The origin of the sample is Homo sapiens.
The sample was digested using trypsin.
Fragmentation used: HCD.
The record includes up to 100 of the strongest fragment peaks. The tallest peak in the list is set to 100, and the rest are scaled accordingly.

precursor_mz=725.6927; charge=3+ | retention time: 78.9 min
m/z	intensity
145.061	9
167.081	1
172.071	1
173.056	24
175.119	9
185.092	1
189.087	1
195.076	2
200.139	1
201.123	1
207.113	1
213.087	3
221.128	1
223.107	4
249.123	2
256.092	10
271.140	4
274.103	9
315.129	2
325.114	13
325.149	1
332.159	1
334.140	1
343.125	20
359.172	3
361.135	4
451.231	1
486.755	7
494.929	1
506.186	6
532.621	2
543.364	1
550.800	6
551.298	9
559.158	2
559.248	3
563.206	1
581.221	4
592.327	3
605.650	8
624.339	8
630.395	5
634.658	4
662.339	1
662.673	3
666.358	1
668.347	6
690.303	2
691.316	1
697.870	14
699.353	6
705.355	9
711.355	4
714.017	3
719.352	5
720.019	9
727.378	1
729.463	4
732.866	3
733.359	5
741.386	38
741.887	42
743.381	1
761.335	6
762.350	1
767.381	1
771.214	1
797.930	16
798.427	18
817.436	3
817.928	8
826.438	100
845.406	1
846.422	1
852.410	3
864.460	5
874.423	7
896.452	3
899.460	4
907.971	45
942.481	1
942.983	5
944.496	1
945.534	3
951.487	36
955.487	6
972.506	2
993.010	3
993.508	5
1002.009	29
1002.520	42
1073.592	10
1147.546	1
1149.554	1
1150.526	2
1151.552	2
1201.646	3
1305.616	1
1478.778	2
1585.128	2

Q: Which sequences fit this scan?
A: (carb)-ETSYGLSFFKPRPGNFER - near certain, 99%

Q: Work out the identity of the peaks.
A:
145.061  a1
172.071  internal GN
173.056  b1
175.119  y1
189.087  internal TS
201.123  internal LS
256.092  b2-H2O
274.103  b2
343.125  b3-H2O
361.135  b3
451.231  y3
486.755  y8++
506.186  b4-H2O
550.800  y9++
563.206  b5-H2O
581.221  b5
605.650  y15+++
624.339  y10++
634.658  y16+++
668.347  y17+++
697.870  y11++
719.352  y6
720.019  p-NH3+++
732.866  y12-NH3++
741.386  y12++
741.887  y12++ M+1
797.930  y13++
798.427  y13++ M+1
817.436  y14-H2O++
817.928  y14-NH3++
826.438  y14++
899.460  y15-NH3++
907.971  y15++
942.481  y16-H2O++
942.983  y16-NH3++
951.487  y16++
972.506  y8
993.010  y17-H2O++
993.508  y17-NH3++
1002.009  y17++